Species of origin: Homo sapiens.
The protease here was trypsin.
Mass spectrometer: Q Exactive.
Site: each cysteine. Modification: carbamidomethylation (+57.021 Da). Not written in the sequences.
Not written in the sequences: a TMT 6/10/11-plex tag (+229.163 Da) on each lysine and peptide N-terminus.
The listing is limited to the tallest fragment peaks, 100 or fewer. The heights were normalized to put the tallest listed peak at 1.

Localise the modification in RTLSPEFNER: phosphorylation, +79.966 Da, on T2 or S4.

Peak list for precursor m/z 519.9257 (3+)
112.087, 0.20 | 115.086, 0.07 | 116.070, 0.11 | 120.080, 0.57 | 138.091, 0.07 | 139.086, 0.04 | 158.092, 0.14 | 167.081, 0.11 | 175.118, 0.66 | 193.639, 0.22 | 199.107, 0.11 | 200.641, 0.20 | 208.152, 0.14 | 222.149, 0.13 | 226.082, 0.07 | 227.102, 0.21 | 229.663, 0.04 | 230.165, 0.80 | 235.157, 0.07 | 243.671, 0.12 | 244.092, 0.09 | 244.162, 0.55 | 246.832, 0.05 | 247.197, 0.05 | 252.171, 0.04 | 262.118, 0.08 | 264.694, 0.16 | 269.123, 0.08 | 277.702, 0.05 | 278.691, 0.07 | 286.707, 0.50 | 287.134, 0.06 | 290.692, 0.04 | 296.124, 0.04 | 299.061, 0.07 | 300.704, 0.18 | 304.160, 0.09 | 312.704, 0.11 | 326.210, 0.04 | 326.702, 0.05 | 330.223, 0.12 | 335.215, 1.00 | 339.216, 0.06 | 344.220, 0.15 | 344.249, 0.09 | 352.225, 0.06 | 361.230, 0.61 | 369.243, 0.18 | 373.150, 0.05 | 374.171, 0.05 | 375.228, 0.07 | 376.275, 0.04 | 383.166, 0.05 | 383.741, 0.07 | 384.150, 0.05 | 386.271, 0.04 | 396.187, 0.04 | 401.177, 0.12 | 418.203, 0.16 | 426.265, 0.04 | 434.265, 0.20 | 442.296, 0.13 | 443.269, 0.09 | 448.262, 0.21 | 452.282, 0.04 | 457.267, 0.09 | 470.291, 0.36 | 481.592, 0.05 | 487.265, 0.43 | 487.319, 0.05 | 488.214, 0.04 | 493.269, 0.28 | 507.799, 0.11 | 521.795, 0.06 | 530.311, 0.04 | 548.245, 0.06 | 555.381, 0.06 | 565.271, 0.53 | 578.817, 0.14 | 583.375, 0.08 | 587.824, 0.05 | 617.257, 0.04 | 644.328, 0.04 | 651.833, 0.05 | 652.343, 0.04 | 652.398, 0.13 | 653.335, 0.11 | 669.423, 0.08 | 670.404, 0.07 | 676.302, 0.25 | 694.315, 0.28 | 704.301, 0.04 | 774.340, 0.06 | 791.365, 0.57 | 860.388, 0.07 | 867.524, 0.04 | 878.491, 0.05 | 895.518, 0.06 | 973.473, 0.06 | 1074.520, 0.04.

S4 is the site: RTLS(+79.97)PEFNER. ion(s): b2 2+ at 244.162, b3 2+ at 300.704 and b2 at 487.319 | fits: S4 | does not fit: T2.

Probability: 0.99
Explained peaks: 112.087 Imm-R-NH3 | 120.080 Imm-F | 158.092 y1-NH3 | 175.118 y1 | 193.639 b1 2+ | 199.107 internal PE-CO | 226.082 internal NE-H2O | 227.102 internal PE | 235.157 b2-H2O 2+ | 244.092 internal NE | 244.162 b2 2+ | 262.118 internal FN | 287.134 y2-NH3 | 300.704 b3 2+ | 304.160 y2 | 335.215 b4-H3PO4 2+ | 374.171 internal PEF | 383.741 b5-H3PO4 2+ | 386.271 b1 | 396.187 y6 2+ | 401.177 y3-NH3 | 418.203 y3 | 448.262 b6-H3PO4 2+ | 470.291 b2-NH3 | 487.265 p-H3PO4 3+ | 487.319 b2 | 488.214 internal PEFN | 521.795 b7-H3PO4 2+ | 548.245 y4-NH3 | 565.271 y4 | 578.817 b8-H3PO4 2+ | 583.375 b3-NH3 | 617.257 internal PEFNE | 669.423 b4-H3PO4 | 676.302 y5-H2O | 694.315 y5 | 774.340 y6-NH3 | 791.365 y6 | 860.388 y7-H3PO4 | 895.518 b6-H3PO4 | 973.473 y8-H3PO4 | 1074.520 y9-H3PO4